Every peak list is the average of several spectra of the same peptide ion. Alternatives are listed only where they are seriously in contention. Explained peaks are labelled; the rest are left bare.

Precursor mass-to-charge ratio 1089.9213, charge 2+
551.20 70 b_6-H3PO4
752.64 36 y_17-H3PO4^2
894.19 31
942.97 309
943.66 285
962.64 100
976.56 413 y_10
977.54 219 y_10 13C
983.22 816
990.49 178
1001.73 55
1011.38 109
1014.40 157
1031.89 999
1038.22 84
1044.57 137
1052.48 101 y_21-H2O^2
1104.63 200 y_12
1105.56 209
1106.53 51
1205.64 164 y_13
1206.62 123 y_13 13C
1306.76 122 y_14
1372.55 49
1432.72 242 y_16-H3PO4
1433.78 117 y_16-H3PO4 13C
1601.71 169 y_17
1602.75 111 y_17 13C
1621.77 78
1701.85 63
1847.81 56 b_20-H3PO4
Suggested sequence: GAS[Phospho]T[Phospho]TAGS[Phospho]TTGATTGANAVQSK
Assignment confidence: possible, 40%
Alternative assignments: GAS[Phospho]TT[Phospho]AGS[Phospho]TTGATTGANAVQSK (unlikely, 15%); GAS[Phospho]T[Phospho]T[Phospho]AGSTTGATTGANAVQSK (unlikely, 15%); GAST[Phospho]T[Phospho]AGS[Phospho]TTGATTGANAVQSK (unlikely, 5%); anything else (unlikely, 25%)

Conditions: Sample source (organism): Plasmodium falciparum. The peptide ions were fragmented by CID. Fragments were measured at unit resolution, so match them within 0.5 m/z.